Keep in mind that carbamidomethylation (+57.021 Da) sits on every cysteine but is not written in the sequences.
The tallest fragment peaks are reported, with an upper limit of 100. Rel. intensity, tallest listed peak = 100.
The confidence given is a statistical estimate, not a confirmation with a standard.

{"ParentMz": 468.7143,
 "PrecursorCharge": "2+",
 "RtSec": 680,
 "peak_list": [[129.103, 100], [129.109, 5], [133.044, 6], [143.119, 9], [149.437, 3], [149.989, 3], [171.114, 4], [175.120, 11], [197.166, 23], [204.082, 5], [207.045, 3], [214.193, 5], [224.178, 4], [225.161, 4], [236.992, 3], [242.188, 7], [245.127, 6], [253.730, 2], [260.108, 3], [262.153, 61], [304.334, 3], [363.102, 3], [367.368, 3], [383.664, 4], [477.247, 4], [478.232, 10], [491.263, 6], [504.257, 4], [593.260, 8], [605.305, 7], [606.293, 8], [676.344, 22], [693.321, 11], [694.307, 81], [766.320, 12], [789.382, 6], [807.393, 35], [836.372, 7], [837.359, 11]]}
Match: VACDSAASR, 99%
PTMs: only the fixed ones | Theoretical neutral mass: 935.4131 Da | Matched intensity: 27% | Bonds covered: 6 of 8 | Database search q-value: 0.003 | Source protein: Striatin-3 (LOC113497250, A0A7E5VW16) | Residues: 565-573 | Protein's organism: Trichoplusia ni | Precursor neutral mass: 935.414 Da | Order taken from the database: S5-A7
Ion assignments: y2 262.15; y7 766.32; y8 837.36; y1 175.12; a2 143.12; y6 606.29; y2-17 245.13; y5 491.26; imm(C(cam)) 133.04; b2 171.11; y7^2+ 383.66; internal-CDS 363.10

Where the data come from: Sample species: Trichoplusia ni. Conditions of this sample: strain: High Five cells; material: purified recombinant human UBR4/KCMF1/CALM1 complex with copurified insect proteins; extract: HisTrap affinity and size-exclusion purification. Proteins were digested with trypsin. These are HCD spectra acquired on Orbitrap Exploris 480.